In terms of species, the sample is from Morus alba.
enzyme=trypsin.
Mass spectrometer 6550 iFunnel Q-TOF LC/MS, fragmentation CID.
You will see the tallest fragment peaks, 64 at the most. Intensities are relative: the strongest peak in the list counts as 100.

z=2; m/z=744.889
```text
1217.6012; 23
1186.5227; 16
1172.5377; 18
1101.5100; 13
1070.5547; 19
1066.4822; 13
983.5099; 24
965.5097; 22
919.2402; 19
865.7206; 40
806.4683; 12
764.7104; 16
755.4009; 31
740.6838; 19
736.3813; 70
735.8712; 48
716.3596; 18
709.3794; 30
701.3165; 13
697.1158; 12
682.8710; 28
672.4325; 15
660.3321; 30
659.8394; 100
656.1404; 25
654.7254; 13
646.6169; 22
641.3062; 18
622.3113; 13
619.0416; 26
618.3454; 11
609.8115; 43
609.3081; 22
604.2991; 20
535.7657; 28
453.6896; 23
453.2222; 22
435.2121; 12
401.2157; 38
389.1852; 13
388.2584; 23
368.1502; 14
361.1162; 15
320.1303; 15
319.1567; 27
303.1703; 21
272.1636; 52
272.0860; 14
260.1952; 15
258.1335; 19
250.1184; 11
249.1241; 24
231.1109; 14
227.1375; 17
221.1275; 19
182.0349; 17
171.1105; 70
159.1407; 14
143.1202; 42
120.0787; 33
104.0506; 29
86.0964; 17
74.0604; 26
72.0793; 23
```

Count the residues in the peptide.
It has 14 residues.

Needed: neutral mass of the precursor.
1487.763 Da, the result of (m/z minus 1.00728) times 2.

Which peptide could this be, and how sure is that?
AVTFSDLHTEAGLK
Certainty: very strong, 99%

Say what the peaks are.
72.0793 (V immonium), 74.0604 (T immonium), 86.0964 (L/I immonium), 120.0787 (F immonium), 143.1202 (a2), 171.1105 (b2), 221.1275 (TF-CO internal), 231.1109 (TF-H2O internal), 249.1241 (TF internal), 260.1952 (y2), 272.1636 (b3), 388.2584 (y4), 401.2157 (b4-H2O), 535.7657 (y10^2), 609.3081 (y11^2), 618.3454 (y6), 659.8394 (y12^2), 709.3794 (y13^2), 716.3596 (b7-H2O), 735.8712 (parent-H2O^2), 736.3813 (parent-NH3^2), 755.4009 (y7), 965.5097 (y9-H2O), 983.5099 (y9), 1070.5547 (y10), 1101.5100 (b10), 1172.5377 (b11), 1217.6012 (y11)

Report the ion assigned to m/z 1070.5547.
At m/z 1070.5547 the ion is y10, which denotes the last 10 residues (SDLHTEAGLK), charge 1+.

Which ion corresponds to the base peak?
m/z 659.8394 is labelled y12^2, which refers to the last 12 residues (TFSDLHTEAGLK), charge 2+.